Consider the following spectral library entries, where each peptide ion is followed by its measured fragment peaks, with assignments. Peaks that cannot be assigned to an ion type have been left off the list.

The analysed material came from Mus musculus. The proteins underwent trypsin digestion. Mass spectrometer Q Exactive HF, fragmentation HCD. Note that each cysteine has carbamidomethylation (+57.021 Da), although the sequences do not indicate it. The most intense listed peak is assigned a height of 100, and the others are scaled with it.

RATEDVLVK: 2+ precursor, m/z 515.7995
147.113  44 y1
185.165  5 int. VL-CO
213.160  4 int. VL
228.171  7 y2-H2O
246.181  31 y2
336.669  3 b6^2
359.266  3 y3
458.236  3 b4
458.334  11 y4
556.236  4 b5-NH3
573.263  53 b5
644.338  3 a6
655.304  4 b6-NH3
672.332  77 b6
757.421  24 a7
768.391  4 b7-NH3
785.416  100 b7
856.490  30 a8
884.484  28 b8
Confidence: 99%

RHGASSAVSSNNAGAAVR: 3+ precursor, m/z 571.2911
175.120  12 y1
187.108  18 int. VS
289.644  28 b6-H2O^2
298.648  15 b6^2
325.163  31 b7-H2O^2
334.169  27 b7^2
345.225  16 y3
383.702  16 b8^2
418.213  23 b9-H2O^2
473.284  93 y5
544.322  42 y6
575.773  11 b12-H2O^2
578.279  12 b6-H2O
596.292  24 b6
639.333  30 a7
641.343  11 y7-NH3
658.365  30 y7
667.328  100 b7
738.400  30 a8
755.376  13 y8-NH3
766.395  60 b8
772.407  29 y8
835.417  15 b9-H2O
842.406  13 y9-NH3
859.441  32 y9
929.445  27 y10-NH3
946.471  40 y10
Confidence: 99%

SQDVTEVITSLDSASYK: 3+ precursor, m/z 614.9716
147.113  40 y1
216.098  41 b2
310.177  21 y2
316.151  12 int. DVT
330.167  18 int. VTE
331.125  33 b3
397.208  42 y3
445.192  24 int. DVTE
468.248  18 y4
555.279  48 y5
642.276  35 b6-H2O
660.286  38 b6
670.303  93 y6
741.345  25 b7-H2O
748.381  20 y14-NH3^2
759.353  35 b7
783.390  62 y7
870.422  78 y8
971.471  100 y9
1084.553  25 y10
Confidence: 99%

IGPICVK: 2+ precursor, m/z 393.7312
143.118  10 a2
147.113  10 y1
155.082  5 int. GP
171.113  15 b2
183.150  16 int. PI-CO
211.145  4 int. PI
232.111  7 int. CV-CO
240.171  2 a3
246.182  4 y2
250.155  2 b3-H2O
260.107  5 int. CV
268.166  6 b3
308.678  82 y5^2
337.189  6 y6^2
371.175  20 int. PIC
388.202  2 y3-H2O
389.185  2 y3-NH3
406.212  46 y3
428.197  6 int. GPIC
470.244  5 int. PICV
519.297  29 y4
616.349  34 y5
673.371  100 y6
Confidence: 99%

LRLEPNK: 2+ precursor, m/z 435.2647
147.113  27 y1
212.103  14 int. PN
244.130  5 y4^2
253.166  23 b2-NH3
261.156  6 y2
270.192  11 b2
341.180  11 y3-NH3
358.209  22 y3
383.278  6 b3
426.751  15 precursor-NH3^2
484.325  18 a4
487.251  24 y4
495.294  6 b4-NH3
512.320  100 b4
600.337  5 y5
695.422  11 a6
723.416  47 b6
Confidence: 98%

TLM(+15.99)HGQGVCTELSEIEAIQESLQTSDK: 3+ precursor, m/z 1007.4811
147.113  24 y1
242.151  24 int. IQ
243.134  16 int. EL
312.156  25 int. ELS-H2O
330.167  22 int. ELS
349.173  27 y3
391.130  15 int. CTE
450.221  69 y4
561.255  19 y5-NH3
578.280  33 y5
606.760  16 b11-H2O^2
615.766  23 b11^2
672.312  17 b12^2
684.319  20 b6
691.360  32 y6
706.819  29 b13-H2O^2
715.821  15 b13^2
771.342  21 b14-H2O^2
778.395  55 y7
780.344  25 b14^2
840.404  34 b8
892.902  16 b16-NH3^2
901.413  27 b16^2
907.440  74 y8
936.927  15 b17^2
937.432  20 b17^2+i
1000.442  20 b9
1018.470  55 y9-NH3
1035.498  75 y9
1148.584  80 y10
1219.622  75 y11
1230.530  28 b11
1343.602  33 b12
1348.669  100 y12
1461.736  22 y13
Confidence: 99%